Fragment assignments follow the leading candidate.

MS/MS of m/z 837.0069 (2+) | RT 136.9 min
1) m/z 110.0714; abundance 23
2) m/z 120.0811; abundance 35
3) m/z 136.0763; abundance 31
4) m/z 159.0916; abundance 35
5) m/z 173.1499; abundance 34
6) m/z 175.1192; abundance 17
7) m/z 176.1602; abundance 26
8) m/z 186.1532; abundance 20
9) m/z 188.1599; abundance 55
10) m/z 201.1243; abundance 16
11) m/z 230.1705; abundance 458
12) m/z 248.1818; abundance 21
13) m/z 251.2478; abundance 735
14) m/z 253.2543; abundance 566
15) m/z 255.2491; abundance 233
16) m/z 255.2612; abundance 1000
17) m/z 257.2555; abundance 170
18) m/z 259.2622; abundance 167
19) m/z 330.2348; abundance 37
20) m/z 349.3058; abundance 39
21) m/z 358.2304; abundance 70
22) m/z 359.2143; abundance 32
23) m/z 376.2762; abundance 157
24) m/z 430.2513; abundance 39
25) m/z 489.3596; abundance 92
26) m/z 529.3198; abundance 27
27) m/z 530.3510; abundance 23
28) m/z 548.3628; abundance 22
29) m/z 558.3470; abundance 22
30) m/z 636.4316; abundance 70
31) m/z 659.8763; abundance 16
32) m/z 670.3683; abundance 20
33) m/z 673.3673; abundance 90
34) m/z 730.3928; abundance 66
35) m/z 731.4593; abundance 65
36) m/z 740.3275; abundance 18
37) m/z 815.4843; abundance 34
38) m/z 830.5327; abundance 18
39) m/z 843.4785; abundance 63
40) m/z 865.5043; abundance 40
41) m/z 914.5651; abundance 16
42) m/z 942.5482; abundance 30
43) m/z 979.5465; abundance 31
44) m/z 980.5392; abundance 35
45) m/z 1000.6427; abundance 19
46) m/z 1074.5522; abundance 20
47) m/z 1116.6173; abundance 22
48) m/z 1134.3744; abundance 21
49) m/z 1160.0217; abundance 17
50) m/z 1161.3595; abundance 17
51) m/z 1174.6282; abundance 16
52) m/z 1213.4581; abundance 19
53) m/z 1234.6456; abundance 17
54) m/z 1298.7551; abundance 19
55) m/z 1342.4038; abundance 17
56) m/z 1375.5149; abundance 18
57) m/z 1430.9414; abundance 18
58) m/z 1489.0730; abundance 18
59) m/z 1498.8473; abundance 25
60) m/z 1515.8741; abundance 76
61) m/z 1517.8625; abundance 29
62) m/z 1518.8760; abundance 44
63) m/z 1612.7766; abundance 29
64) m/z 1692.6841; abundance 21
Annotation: 376.2762 (y1) | 489.3596 (y2) | 731.4593 (y4) | 830.5327 (y5) | 1000.6427 (y7) | 358.2304 (b1) | 558.3470 (b3) | 673.3673 (b4) | 730.3928 (b5) | 843.4785 (b6) | 942.5482 (b7) | 1298.7551 (y10-NH3) | 330.2348 (a1) | 530.3510 (a3) | 815.4843 (a6) | 230.1705 (whole tag)
Peptide matches: {"[+229.1629]-QSLDGLVNQLK[+229.1629]": "90%"}
Mass error: +4.0 ppm; Share of listed intensity explained: 24%; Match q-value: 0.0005; Protein: Dynein heavy chain 1, cytosolic (MGAL_10B092103, A0A8B6BSM2); Residues: 1250-1260; Taxon: Mytilus galloprovincialis; Precursor neutral mass: 1671.999 Da

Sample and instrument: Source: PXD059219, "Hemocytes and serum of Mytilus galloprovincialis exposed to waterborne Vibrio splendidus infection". Sample organism: Mytilus galloprovincialis. Sample conditions: run type: fraction series; material: hemocytes; tmt mix: 5 control and 5 Vibrio splendidus infected pools; fraction: high pH fraction 6. For digestion, trypsin was used. For these measurements the instrument was LTQ Orbitrap Elite.